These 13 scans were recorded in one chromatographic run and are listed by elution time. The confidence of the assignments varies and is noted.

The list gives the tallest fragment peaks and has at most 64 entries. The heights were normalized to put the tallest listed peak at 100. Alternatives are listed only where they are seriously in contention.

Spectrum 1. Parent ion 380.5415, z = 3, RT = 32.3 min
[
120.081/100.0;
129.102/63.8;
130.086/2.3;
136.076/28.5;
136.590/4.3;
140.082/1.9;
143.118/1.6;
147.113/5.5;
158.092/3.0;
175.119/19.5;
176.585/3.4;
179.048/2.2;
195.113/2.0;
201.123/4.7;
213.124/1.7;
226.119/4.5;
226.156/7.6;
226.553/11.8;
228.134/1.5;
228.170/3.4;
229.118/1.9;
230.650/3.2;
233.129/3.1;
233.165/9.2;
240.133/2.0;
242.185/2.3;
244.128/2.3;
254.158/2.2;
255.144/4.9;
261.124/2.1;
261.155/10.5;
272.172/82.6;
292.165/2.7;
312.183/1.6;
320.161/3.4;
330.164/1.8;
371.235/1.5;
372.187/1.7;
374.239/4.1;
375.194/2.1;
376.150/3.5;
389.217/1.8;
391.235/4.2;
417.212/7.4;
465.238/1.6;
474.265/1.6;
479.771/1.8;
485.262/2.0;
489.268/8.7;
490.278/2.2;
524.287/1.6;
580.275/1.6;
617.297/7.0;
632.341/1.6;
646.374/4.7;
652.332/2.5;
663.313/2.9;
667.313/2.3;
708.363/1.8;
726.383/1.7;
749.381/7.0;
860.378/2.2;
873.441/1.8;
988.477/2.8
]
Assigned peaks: 129.102 is y(1)-H2O+, 136.076 is imm(Y), 261.155 is y(2)+, 489.268 is y(4)+, 749.381 is y(6)+, 147.113 is y(1)+, 391.235 is b(3)+, 374.239 is y(3)+, 228.170 is b(2)+, 652.332 is y(5)+, 130.086 is y(1)-NH3+, 244.128 is y(2)-NH3+, 375.194 is y(6)++
First choice: VKYPYDLNK - 99%
Elemental formula: C54H82N12O15
Organism: Fervidobacterium pennivorans
Order not fixed by the main ion series: V1-K2

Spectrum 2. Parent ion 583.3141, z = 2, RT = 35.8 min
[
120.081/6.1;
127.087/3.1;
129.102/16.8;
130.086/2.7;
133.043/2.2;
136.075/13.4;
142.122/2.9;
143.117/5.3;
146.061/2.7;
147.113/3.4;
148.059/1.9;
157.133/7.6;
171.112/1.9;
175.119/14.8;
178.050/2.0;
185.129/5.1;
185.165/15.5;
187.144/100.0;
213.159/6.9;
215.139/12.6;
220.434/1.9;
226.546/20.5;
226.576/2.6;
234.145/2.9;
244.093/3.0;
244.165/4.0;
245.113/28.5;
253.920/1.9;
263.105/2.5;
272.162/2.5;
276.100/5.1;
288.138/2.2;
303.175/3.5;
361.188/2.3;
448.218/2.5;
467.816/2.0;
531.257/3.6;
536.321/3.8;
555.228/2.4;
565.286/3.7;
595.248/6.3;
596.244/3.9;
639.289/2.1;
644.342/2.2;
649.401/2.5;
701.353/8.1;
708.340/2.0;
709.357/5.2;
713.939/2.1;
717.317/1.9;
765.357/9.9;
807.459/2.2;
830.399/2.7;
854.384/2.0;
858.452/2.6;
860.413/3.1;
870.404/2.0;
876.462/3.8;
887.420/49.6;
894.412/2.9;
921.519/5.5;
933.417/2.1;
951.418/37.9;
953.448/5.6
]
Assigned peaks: 245.113 is y(2)+, 185.165 is a(2)+, 213.159 is b(2)+, 921.519 is b(9)+, 536.321 is b(5)+, 649.401 is b(6)+, 807.459 is b(8)+, 854.384 is y(8)+, 148.059 is y(1)+
First choice: VIVSHIGTNPE - 75%

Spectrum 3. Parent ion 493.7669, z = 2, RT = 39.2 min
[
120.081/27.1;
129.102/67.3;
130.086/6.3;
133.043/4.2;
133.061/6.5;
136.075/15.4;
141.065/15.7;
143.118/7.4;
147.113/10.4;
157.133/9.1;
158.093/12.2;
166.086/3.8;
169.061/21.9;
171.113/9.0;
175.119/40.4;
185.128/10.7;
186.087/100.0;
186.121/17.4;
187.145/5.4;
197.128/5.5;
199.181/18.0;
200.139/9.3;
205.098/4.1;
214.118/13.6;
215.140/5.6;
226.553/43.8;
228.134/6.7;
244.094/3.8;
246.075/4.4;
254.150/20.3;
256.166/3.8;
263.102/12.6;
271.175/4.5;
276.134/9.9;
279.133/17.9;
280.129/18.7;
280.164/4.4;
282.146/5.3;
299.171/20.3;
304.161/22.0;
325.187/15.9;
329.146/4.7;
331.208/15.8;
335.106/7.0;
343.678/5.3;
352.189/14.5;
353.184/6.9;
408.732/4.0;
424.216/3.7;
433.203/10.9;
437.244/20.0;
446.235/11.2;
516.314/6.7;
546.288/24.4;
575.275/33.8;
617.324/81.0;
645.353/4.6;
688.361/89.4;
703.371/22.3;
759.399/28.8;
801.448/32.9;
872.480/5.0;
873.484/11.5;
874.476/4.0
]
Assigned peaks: 186.087 is b(2)+, 688.361 is y(6)+, 617.324 is y(5)+, 175.119 is y(1)+, 801.448 is y(7)+, 546.288 is y(4)+, 304.161 is y(2)+, 169.061 is b(2)-NH3+, 299.171 is b(3)+, 158.093 is a(2)+, 433.203 is y(3)+, 185.128 is int LA, 200.139 is int NL-CO, 157.133 is int LA-CO, 353.184 is b(4)-NH3+, 228.134 is int NL, 282.146 is b(3)-NH3+, 271.175 is a(3)+, 256.166 is int LAA, 424.216 is b(5)-NH3+
First choice: ANLAALEER - 99%
Elemental formula: C41H71N13O15
Organism: Fervidobacterium pennivorans
Order not fixed by the main ion series: A1-N2

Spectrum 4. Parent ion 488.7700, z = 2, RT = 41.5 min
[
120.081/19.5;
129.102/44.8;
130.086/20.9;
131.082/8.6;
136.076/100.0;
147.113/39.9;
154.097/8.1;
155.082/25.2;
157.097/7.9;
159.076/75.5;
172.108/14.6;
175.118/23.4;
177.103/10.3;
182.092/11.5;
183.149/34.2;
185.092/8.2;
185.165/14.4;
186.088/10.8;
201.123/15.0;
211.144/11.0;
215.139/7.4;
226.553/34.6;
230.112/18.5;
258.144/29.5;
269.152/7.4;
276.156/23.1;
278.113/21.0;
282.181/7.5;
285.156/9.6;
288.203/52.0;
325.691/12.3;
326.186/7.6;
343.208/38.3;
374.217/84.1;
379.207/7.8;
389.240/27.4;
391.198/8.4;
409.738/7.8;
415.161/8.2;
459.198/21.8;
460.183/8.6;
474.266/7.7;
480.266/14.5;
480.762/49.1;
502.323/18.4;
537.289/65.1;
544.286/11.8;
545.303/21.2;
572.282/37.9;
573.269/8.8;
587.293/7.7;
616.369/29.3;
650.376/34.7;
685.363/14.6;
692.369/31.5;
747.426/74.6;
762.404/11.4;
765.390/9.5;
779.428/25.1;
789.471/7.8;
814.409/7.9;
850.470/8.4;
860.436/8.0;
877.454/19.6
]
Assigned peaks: 374.217 is y(7)++, 159.076 is b(2)+, 747.426 is y(7)+, 537.289 is y(5)+, 343.208 is y(3)+, 650.376 is y(6)+, 175.118 is y(1)+, 230.112 is b(3)+, 480.266 is y(4)+, 325.691 is y(6)++, 131.082 is a(2)+, 409.738 is y(8)++, 326.186 is y(3)-NH3+, 282.181 is int APL, 269.152 is y(5)++
First choice: TGAPLGHPAR - 99%
Elemental formula: C42H69N15O12
Organism: Fervidobacterium pennivorans
Order not fixed by the main ion series: T1-G2, P8-A9

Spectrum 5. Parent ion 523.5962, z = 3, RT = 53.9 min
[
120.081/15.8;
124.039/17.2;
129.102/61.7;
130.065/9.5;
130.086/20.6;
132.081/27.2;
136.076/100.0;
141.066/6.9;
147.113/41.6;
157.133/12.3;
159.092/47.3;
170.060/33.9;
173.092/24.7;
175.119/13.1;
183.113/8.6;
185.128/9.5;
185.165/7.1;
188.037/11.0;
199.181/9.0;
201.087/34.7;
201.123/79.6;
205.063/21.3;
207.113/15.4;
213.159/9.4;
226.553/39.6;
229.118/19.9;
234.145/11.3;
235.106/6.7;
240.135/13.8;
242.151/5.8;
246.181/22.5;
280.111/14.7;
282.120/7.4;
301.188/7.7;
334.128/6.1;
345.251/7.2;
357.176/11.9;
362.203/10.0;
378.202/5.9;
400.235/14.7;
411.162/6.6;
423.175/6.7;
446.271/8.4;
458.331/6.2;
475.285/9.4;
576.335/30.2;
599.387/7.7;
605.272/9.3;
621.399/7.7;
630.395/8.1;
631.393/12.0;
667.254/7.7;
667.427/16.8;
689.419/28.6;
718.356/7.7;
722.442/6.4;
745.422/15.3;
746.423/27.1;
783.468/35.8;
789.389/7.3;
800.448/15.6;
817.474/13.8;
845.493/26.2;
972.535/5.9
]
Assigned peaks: 136.076 is imm(Y), 129.102 is y(1)-H2O+, 159.092 is imm(W), 147.113 is y(1)+, 246.181 is y(2)+, 130.086 is y(1)-NH3+, 621.399 is y(5)+, 282.120 is int SGH, 345.251 is y(3)+, 411.162 is int SGHE, 722.442 is y(6)+, 458.331 is y(4)+, 972.535 is y(8)+, 378.202 is int TYL
First choice: WSGHESYTYLVVK - 99%
Elemental formula: C74H105N17O21
Organism: Fervidobacterium pennivorans
Order not fixed by the main ion series: W1-E5, S6-Y7

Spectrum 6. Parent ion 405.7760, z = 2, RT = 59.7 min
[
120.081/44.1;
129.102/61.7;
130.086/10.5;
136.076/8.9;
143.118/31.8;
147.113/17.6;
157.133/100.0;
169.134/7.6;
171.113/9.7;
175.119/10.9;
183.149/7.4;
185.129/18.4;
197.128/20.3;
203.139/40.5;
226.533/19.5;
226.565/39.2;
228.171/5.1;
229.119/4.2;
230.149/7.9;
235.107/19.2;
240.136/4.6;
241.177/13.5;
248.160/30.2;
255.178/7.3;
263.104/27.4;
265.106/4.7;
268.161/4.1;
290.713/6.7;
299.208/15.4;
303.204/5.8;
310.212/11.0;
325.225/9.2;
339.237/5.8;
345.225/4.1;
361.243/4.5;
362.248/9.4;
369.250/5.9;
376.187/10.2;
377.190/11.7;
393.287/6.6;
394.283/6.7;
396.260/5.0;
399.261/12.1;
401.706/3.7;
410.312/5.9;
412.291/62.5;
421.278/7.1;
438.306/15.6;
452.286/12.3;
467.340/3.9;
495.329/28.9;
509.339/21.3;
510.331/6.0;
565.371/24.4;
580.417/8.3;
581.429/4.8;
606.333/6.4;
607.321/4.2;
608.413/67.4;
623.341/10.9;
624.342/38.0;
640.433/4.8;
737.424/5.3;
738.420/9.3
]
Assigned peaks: 608.413 is b(6)+, 412.291 is b(4)+, 203.139 is y(2)+, 143.118 is a(2)+, 509.339 is b(5)+, 185.129 is y(2)-H2O+, 438.306 is int VKIP, 299.208 is b(3)+, 399.261 is y(4)+, 310.212 is int IPV, 171.113 is b(2)+, 580.417 is a(6)+, 255.178 is b(5)++, 394.283 is b(4)-H2O+, 339.237 is int KIP, 640.433 is y(6)+
First choice: AVKIPVIA - 90%
Elemental formula: C39H71N9O9
Organism: Fervidobacterium pennivorans
Order not fixed by the main ion series: A1-V2, I7-A8

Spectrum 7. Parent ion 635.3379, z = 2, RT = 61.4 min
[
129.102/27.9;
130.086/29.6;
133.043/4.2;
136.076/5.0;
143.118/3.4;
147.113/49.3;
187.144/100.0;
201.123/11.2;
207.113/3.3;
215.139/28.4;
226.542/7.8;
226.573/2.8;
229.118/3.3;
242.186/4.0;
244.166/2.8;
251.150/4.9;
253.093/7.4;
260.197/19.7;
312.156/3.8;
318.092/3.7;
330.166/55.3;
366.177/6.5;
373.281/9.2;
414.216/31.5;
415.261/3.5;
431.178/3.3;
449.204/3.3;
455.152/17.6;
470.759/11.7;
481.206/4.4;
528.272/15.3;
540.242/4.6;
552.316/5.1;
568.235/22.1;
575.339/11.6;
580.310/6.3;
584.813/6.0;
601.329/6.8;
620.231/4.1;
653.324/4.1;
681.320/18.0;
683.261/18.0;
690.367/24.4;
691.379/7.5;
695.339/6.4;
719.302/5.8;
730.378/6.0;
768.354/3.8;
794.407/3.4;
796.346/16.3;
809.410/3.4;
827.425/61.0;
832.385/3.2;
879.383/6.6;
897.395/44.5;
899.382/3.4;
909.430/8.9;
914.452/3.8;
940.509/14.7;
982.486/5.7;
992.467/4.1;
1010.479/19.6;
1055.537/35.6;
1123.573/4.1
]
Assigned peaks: 187.144 is a(2)+, 827.425 is y(7)+, 330.166 is b(3)+, 147.113 is y(1)+, 897.395 is b(8)+, 1055.537 is y(9)+, 414.216 is y(7)++, 130.086 is y(1)-NH3+, 215.139 is b(2)+, 129.102 is y(1)-H2O+, 690.367 is y(6)+, 260.197 is y(2)+, 1010.479 is b(9)+, 455.152 is int HDSD, 528.272 is y(9)++, 940.509 is y(8)+, 470.759 is y(8)++, 575.339 is y(5)+, 201.123 is int LD-CO, 373.281 is y(3)+, 253.093 is int HD, 879.383 is b(8)-H2O+, 366.177 is int DIH, 695.339 is b(6)+, 580.310 is b(5)+, 584.813 is y(10)++, 982.486 is a(9)+, 552.316 is a(5)+, 251.150 is int IH, 481.206 is int DIHD, 992.467 is b(9)-H2O+, 1123.573 is b(10)+, 242.186 is y(2)-H2O+, 312.156 is b(3)-H2O+, 318.092 is int DSD, 809.410 is y(7)-H2O+, 229.118 is int LD, 431.178 is int DSDI, 449.204 is b(8)++
First choice: TLDIHDSDILK - 99%
Elemental formula: C55H92N14O20
Order not fixed by the main ion series: S7-D8

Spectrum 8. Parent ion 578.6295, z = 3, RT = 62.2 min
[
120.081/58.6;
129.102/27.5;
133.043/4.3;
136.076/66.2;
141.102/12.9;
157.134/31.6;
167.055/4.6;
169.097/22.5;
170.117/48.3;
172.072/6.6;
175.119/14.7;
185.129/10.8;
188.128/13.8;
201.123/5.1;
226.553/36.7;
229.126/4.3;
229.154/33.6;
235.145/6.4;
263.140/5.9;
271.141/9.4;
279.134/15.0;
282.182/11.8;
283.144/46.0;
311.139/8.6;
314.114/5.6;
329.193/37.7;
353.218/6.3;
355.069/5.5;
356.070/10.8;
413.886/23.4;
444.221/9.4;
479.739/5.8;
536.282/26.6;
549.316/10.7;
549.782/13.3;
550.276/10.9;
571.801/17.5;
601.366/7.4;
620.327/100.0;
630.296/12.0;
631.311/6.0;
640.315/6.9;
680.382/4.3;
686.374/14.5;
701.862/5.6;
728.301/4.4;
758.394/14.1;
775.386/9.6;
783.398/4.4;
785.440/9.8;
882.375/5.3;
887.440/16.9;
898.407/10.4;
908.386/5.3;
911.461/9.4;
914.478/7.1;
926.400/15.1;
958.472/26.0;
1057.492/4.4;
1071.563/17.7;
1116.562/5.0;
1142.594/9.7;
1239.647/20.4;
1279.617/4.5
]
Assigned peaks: 136.076 is imm(Y), 120.081 is imm(F), 157.134 is a(2)+, 175.119 is y(1)+, 686.374 is y(6)+, 549.782 is y(9)-H2O++, 550.276 is y(9)-NH3++, 185.129 is b(2)+, 549.316 is y(5)+, 785.440 is y(7)+, 775.386 is y(13)++, 271.141 is int NGV, 914.478 is y(8)+, 640.315 is y(10)++, 631.311 is y(10)-H2O++, 1116.562 is y(9)+, 1279.617 is y(10)+
First choice: ALNGVYW[Oxidation]EVHGGFLR - 75%

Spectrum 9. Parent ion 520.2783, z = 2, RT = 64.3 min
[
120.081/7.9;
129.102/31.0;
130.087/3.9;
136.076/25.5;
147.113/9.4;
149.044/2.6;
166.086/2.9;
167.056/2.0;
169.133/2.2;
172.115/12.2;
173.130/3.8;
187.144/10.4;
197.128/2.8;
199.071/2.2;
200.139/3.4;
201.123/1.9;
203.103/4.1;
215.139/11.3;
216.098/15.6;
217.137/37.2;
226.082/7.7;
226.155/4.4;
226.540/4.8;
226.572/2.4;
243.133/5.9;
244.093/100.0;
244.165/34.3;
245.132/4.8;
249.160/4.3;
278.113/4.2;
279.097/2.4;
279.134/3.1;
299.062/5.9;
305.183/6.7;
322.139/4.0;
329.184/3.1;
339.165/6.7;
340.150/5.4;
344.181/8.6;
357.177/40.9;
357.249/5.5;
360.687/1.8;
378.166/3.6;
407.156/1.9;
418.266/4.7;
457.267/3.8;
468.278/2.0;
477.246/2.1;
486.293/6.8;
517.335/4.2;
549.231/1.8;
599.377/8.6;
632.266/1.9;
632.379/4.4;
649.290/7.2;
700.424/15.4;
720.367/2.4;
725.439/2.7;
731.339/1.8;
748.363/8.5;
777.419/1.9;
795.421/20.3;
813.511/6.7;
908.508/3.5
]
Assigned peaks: 217.137 is a(2)+, 129.102 is y(1)-H2O+, 136.076 is imm(Y), 795.421 is y(7)+, 147.113 is y(1)+, 305.183 is y(3)+, 245.132 is b(2)+, 418.266 is y(4)+, 517.335 is y(5)+, 130.087 is y(1)-NH3+, 378.166 is int YDV, 908.508 is y(8)+, 777.419 is y(7)-H2O+, 201.123 is y(4)-NH3++
First choice: MIYDVLGTK - 90%
Elemental formula: C47H78N10O14S
Order not fixed by the main ion series: Y3-D4, G7-T8

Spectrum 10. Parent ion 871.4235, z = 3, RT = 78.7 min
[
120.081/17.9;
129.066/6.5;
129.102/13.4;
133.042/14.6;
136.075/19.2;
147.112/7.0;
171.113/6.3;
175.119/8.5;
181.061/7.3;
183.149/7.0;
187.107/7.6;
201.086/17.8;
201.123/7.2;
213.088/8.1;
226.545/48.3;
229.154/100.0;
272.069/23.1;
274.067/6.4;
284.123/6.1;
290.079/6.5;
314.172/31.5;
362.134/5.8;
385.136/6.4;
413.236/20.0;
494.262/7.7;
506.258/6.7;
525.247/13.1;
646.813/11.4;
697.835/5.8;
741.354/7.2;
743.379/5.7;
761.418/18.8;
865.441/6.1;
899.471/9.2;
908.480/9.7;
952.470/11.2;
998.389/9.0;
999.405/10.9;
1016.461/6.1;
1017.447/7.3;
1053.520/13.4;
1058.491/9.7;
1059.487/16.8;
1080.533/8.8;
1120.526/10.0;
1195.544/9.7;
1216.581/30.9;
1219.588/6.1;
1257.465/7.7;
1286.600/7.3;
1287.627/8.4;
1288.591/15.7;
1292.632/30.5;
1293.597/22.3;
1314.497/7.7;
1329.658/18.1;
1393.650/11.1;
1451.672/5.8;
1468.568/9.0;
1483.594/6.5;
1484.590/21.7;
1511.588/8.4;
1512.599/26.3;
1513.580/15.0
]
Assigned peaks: 1292.632 is y(12)+, 136.075 is imm(Y), 761.418 is y(7)+, 120.081 is imm(F), 129.102 is y(1)-H2O+, 525.247 is b(9)++, 646.813 is y(12)++, 1393.650 is y(13)+, 1120.526 is b(10)+, 908.480 is y(8)+, 1195.544 is y(11)+, 1080.533 is y(10)+, 494.262 is y(4)+, 147.112 is y(1)+, 506.258 is b(4)+, 385.136 is int PDGD, 1219.588 is b(11)+, 284.123 is int PDA
First choice: FTKEPYPDAAVTPDGDFPAVFAEK - 90%
Elemental formula: C122H174N26O38
Organism: Fervidobacterium pennivorans
Order not fixed by the main ion series: F1-E4, P5-A9, G15-D16, P18-V20, F21-E23

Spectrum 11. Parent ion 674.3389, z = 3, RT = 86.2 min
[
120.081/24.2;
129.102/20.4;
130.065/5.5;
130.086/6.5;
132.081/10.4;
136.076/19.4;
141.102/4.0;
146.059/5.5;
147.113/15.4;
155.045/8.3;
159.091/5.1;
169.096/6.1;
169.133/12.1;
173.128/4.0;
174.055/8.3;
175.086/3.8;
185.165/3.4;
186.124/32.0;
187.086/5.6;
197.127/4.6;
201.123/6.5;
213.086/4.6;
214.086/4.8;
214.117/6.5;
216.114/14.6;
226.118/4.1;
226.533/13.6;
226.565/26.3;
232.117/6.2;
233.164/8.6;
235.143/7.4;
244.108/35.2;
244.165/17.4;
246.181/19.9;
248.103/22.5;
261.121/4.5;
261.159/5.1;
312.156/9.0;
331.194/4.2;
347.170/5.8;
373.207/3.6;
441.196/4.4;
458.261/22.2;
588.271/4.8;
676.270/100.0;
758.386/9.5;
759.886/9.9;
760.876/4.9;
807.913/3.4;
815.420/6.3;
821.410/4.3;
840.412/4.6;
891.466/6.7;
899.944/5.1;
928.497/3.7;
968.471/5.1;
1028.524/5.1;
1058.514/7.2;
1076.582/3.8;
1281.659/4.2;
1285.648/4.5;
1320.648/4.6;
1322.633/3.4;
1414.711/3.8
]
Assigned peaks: 244.108 is b(2)+, 120.081 is imm(F), 458.261 is y(4)+, 129.102 is y(1)-H2O+, 246.181 is y(2)+, 136.076 is imm(Y), 147.113 is y(1)+, 216.114 is a(2)+, 758.386 is y(13)++, 312.156 is int PVD, 130.086 is y(1)-NH3+, 815.420 is y(7)+, 159.091 is imm(W), 441.196 is int PVDE, 928.497 is y(8)+
First choice: GWVYPVDEFLKNDPDVK - 90%
Elemental formula: C95H137N21O28
Organism: Fervidobacterium pennivorans
Order not fixed by the main ion series: G1-W2, V3-Y4, P5-F9, K11-D13, P14-D15

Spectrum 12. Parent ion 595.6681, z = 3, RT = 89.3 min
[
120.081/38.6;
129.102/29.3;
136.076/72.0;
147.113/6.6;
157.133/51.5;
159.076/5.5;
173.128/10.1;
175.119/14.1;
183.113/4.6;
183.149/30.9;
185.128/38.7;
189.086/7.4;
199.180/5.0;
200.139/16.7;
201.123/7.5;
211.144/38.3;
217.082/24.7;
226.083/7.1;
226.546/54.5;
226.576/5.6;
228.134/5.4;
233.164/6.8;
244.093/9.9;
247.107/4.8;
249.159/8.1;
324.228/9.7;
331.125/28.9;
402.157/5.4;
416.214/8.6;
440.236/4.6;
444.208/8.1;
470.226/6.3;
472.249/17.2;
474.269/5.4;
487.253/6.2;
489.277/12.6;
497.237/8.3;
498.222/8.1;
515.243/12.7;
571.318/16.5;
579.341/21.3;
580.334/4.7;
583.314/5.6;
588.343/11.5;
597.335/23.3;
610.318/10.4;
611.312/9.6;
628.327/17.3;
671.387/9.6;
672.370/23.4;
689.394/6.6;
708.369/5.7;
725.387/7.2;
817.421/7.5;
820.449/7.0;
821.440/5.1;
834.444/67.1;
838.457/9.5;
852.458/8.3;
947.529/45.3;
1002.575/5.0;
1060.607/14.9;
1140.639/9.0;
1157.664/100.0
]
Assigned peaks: nothing assigned
First choice: no confident match

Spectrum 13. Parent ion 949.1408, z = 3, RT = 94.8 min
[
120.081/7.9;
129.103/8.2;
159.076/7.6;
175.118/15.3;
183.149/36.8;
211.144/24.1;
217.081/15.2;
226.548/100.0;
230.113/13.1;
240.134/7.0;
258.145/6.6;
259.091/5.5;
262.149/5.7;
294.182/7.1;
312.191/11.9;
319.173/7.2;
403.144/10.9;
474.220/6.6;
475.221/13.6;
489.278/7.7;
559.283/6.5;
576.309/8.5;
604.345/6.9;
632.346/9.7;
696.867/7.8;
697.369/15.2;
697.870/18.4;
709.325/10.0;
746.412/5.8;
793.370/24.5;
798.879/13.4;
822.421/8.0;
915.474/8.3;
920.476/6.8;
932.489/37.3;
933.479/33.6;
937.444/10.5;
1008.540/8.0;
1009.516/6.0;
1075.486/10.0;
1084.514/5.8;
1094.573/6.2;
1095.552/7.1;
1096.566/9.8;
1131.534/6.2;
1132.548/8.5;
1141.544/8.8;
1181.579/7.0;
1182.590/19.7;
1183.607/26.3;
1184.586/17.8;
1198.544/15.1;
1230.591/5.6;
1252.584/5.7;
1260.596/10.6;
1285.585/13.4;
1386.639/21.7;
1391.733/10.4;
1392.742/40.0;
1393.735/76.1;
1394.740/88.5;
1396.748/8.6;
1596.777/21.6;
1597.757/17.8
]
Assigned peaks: 933.479 is b(8)+, 793.370 is y(7)-NH3+, 175.118 is y(1)+, 576.309 is y(5)+, 915.474 is b(8)-H2O+, 120.081 is imm(F), 559.283 is y(5)-NH3+, 262.149 is y(2)+
First choice: DDLYIILSAFIMGVATYFFSNISSR as its M+2 isotope - 35%; or DDLYIILSAFIMGVATYFFSN[Deamidated]ISSR as its M+1 isotope - 10%

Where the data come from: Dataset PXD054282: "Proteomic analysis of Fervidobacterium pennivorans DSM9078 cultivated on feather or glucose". Taxonomy: Fervidobacterium pennivorans DSM 9078. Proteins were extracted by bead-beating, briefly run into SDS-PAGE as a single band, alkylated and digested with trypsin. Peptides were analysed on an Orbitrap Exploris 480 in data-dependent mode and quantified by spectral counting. Recorded for this sample: strain: DSM 9078; genome: CP003260. Digestion enzyme: trypsin. Measurements were performed with Orbitrap Exploris 480 as the instrument.